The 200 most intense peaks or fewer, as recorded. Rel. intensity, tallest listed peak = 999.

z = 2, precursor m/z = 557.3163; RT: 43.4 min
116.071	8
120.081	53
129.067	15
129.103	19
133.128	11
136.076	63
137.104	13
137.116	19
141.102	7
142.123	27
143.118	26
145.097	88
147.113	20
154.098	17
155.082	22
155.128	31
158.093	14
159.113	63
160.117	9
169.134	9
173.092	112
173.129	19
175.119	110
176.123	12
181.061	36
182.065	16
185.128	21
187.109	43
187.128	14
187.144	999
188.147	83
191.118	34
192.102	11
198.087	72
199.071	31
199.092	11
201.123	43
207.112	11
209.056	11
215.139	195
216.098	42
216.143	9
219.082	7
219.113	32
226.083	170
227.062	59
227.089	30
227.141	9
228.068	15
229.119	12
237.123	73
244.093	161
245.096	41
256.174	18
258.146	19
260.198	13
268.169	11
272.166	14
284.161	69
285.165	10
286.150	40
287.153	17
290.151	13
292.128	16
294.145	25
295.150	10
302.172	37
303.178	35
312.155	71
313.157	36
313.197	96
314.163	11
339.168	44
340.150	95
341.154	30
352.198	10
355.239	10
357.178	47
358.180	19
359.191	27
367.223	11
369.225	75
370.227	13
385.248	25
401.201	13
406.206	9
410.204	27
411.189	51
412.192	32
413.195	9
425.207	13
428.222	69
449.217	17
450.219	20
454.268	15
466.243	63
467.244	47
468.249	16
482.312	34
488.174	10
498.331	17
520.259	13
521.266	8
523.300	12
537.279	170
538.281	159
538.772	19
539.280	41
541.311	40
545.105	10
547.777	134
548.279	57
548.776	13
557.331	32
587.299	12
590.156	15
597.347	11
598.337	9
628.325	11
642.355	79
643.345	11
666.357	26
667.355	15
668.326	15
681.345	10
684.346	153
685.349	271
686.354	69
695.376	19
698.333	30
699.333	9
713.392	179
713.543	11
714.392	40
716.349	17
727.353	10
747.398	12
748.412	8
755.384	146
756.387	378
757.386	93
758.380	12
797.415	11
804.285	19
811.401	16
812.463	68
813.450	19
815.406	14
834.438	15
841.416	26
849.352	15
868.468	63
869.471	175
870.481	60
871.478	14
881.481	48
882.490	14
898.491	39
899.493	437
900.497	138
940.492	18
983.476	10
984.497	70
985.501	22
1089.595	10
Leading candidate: TISVATLDGTK(+8)
Conf.: 0.99
Elemental formula: C41[13C]6H84N10[15N]2O18
Theoretical neutral mass: 1112.6169 Da
Explained intensity: 34%
Bond coverage: 9 of 10
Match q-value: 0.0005
Source protein: Very low-density lipoprotein receptor (VLDLR, P98155)
Measured neutral mass: 1112.618 Da
Peak identities: 137.116 y1-H2O, 155.128 y1, 187.144 a2, 188.147 a2 isotope, 215.139 b2, 216.143 b2 isotope, 256.174 y2, 258.146 internal-SVA, 284.161 b3-H2O, 285.165 b3-H2O isotope, 302.172 b3, 313.197 y3, 359.191 internal-SVAT, 385.248 internal-VATL, 401.201 internal-ATLD, 428.222 y4, 454.268 b5-H2O, 523.300 y5-H2O, 541.311 y5, 642.355 y6, 695.376 y7-H2O, 713.392 y7, 714.392 y7 isotope, 812.463 y8, 881.481 y9-H2O, 882.490 y9-H2O isotope, 899.493 y9, 900.497 y9 isotope

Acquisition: The specimen is from Homo sapiens. Proteins were subjected to digestion with trypsin. The instrument was Q Exactive Plus, and the fragmentation method was HCD.